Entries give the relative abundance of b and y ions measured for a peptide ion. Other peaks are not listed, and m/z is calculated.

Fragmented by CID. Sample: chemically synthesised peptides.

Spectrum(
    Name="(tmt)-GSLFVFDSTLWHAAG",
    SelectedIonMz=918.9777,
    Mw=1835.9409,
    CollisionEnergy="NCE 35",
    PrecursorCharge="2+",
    masses=[355.172, 487.308, 541.252, 634.376, 654.336, 732.370, 733.445, 755.383, 775.886, 810.425, 842.416, 845.943, 880.513, 881.462, 957.442, 995.540, 1082.572, 1104.511, 1183.620, 1203.579, 1296.704, 1350.648, 1482.783],
    heights=[5, 2, 5, 5, 2, 3, 12, 2, 2, 68, 11, 100, 10, 83, 1, 20, 2, 2, 6, 1, 20, 2, 23],
    ion=["y4", "b3", "y5", "b4", "y6", "y13²⁺", "b5", "y7", "y14²⁺", "b12²⁺", "y8", "b13²⁺", "b6", "b14²⁺", "y9", "b7", "b8", "y10", "b9", "y11", "b10", "y12", "b11"]
)

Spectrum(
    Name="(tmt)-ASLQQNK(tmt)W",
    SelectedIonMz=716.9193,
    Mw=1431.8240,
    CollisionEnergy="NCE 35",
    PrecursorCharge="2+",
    masses=[301.207, 388.239, 466.761, 501.323, 523.303, 562.355, 566.819, 614.874, 629.382, 676.398, 757.441, 804.457, 871.484, 932.515, 1045.599, 1132.631],
    heights=[17, 25, 2, 24, 2, 18, 4, 100, 48, 39, 22, 34, 18, 38, 19, 35],
    ion=["b1", "b2", "y5²⁺", "b3", "y6²⁺", "y2", "y7²⁺", "b7²⁺", "b4", "y3", "b5", "y4", "b6", "y5", "y6", "y7"]
)

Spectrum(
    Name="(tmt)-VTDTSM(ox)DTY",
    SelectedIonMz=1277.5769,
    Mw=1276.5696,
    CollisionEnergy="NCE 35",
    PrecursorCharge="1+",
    masses=[430.286, 545.191, 646.361, 733.393, 880.428, 949.346, 995.455, 1096.503],
    heights=[5, 57, 13, 17, 11, 5, 100, 33],
    ion=["b2", "y4", "b4", "b5", "b6", "y8", "b7", "b8"]
)